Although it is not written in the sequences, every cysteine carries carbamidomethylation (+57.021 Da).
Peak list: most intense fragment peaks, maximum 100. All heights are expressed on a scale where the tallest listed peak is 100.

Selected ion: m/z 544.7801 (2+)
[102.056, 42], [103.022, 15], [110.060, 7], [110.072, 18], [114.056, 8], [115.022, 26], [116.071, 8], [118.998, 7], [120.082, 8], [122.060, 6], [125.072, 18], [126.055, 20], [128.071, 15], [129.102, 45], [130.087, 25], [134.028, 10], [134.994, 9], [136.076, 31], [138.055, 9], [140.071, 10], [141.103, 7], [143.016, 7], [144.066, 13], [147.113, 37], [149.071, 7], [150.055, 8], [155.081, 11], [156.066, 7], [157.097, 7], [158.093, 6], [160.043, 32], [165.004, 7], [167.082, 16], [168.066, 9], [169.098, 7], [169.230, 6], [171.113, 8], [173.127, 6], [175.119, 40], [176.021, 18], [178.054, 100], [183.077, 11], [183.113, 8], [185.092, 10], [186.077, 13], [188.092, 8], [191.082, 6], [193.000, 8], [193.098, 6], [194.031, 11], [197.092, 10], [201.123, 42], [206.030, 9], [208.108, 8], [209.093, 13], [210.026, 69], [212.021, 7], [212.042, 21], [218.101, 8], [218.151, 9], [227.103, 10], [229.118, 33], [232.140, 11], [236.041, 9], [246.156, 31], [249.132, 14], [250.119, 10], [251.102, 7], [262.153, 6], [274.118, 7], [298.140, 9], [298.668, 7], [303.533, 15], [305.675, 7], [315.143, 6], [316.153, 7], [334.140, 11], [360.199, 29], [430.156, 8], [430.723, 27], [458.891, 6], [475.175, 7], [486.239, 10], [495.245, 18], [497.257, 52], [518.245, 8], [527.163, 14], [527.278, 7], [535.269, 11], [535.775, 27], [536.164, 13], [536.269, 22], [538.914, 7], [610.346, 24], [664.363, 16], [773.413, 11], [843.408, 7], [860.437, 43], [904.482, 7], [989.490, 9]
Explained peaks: 175.119 -> y1, 232.140 -> y2, 360.199 -> y4, 497.257 -> y5, 249.132 -> y5 2+, 610.346 -> y6, 305.675 -> y6 2+, 773.413 -> y7, 860.437 -> y8, 430.723 -> y8 2+, 989.490 -> y9, 495.245 -> y9 2+, 229.118 -> b2, 316.153 -> b3, 158.093 -> y1-NH3, 843.408 -> y8-NH3, 486.239 -> y9-H2O 2+, 298.140 -> b3-H2O, 201.123 -> a2, 535.775 -> p-H2O 2+, 536.269 -> p-NH3 2+, 102.056 -> E immonium, 110.072 -> H immonium, 136.076 -> Y immonium
Possible peptides:
1. VESYIHGAGR 99%
Calculated monoisotopic mass: 1087.5411 Da; Precursor mass error: +4.2 ppm; Bond coverage: 8 of 9; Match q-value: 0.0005; From protein: Elongation factor Ts (tsf, A0ABT6TH80); Order taken from the database: G7-A8

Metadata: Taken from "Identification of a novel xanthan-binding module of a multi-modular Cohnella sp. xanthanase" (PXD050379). This sample is of Cohnella sp. origin. A xanthan-degrading Cohnella sp. isolate from spoiled food thickener was grown on LB, glucose mineral medium or xanthan mineral medium. Culture supernatant secretomes (three biological replicates per medium) were compared by label-free proteomics to find xanthan-induced enzymes, leading to the xanthanase CspXan9 and its novel CBM66 xanthan-binding module. Culture supernatants in LDS buffer, short NuPAGE run, in-gel trypsin digestion; nanoLC C18 110 min gradient on Q Exactive HF-X, positive DDA HCD; MaxQuant LFQ. Experimental condition: strain: 56 VKM B-36720; genome: JAZDQE000000000; material: culture supernatant (secretome); extract: in-gel tryptic digest. The digestion used trypsin. Fragmentation mode: HCD.